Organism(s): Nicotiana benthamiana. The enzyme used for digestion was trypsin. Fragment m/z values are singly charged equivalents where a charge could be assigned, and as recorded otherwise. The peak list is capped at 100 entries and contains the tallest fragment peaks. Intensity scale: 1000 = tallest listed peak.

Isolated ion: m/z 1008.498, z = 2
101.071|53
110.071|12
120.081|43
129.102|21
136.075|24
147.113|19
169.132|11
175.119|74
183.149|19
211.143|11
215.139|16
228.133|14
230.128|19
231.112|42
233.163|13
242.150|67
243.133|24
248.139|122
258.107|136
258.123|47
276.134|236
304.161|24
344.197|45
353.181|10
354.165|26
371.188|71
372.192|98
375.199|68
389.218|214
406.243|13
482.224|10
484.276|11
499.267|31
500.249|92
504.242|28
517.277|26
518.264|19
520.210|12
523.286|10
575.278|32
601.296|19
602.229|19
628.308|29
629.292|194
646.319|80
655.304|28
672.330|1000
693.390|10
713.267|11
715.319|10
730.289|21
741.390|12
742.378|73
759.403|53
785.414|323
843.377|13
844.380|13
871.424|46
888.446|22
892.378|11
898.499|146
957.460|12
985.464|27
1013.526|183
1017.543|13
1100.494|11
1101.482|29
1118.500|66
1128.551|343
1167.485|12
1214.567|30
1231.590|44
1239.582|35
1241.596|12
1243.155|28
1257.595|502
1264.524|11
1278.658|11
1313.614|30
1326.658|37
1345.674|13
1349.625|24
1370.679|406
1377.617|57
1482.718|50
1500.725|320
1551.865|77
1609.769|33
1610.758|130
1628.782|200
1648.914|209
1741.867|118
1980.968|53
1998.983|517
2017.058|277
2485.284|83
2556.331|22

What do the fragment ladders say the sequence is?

Charge 2+ and m/z 1008.498 put the neutral mass of the precursor at 2014.981 Da.

y ions in order from the C-terminus, measured from water plus a proton (19.018):
y1 175.119: +156.101 = R
y2 304.161: +129.042 = E
y3 375.199: +71.038 = A
y4 504.242: +129.043 = E
y5 575.278: +71.036 = A
y6 672.330: +97.052 = P
y7 785.414: +113.084 = L/I
y8 898.499: +113.085 = L/I
y9 1013.526: +115.027 = D
y10 1128.551: +115.025 = D
y11 1257.595: +129.044 = E
y12 1370.679: +113.084 = L/I
From the last y ion to the whole peptide (MH+): 645.31 = an unresolved gap

b-ion ladder, read starting at the N-terminus, from a single proton (1.007):
b2 276.134: +275.127 = a gap that fits F + Q, or K + M(+15.99) (order open)
b3 389.218: +113.084 = L/I
b4 517.277: +128.059 = Q
b5 646.319: +129.042 = E
b6 759.403: +113.084 = L/I
b7 888.446: +129.043 = E
b9 1118.500: +230.054 = a mass that would fit D + D
b10 1231.590: +113.090 = L/I

So far the sequence reads {275.127}LQELEDDLLPAEAER, with masses in place of the unread parts. Each L may be isoleucine.

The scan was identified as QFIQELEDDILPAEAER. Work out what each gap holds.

275.127 = QF (calculated 275.127)
Total: 2014.985 Da calculated, 2014.981 Da from the precursor.

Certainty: 99%
Fragment ions: y6 at 672.330, y11 at 1257.595, y12 at 1370.679, y10 at 1128.551, y7 at 785.414, b2 at 276.134, b3 at 389.218, y9 at 1013.526, y8 at 898.499, QE internal at 258.107, y14-NH3 at 1610.758, a2 at 248.139, b3-NH3 at 372.192, b4-NH3 at 500.249, b5 at 646.319, y1 at 175.119, b6-NH3 at 742.378, y3 at 375.199, IQ internal at 242.150, b9 at 1118.500, b6 at 759.403, a1 at 101.071, b2-H2O at 258.123, b7-NH3 at 871.424, b10 at 1231.590, F immonium at 120.081, b11-H2O at 1326.658, y11-H2O at 1239.582, y14-H2O at 1609.769, y5 at 575.278, b4-H2O at 499.267, b10-NH3 at 1214.567, b5-H2O at 628.308, b9-NH3 at 1101.482, y4 at 504.242, y6-NH3 at 655.304, b8-H2O at 985.464, b4 at 517.277, EL internal at 243.133, y2 at 304.161, b7 at 888.446, FIQE internal at 518.264, LP-CO internal at 183.149, EL-CO internal at 215.139, b6-H2O at 741.390, b9-H2O at 1100.494, IQEL internal at 484.276, LP internal at 211.143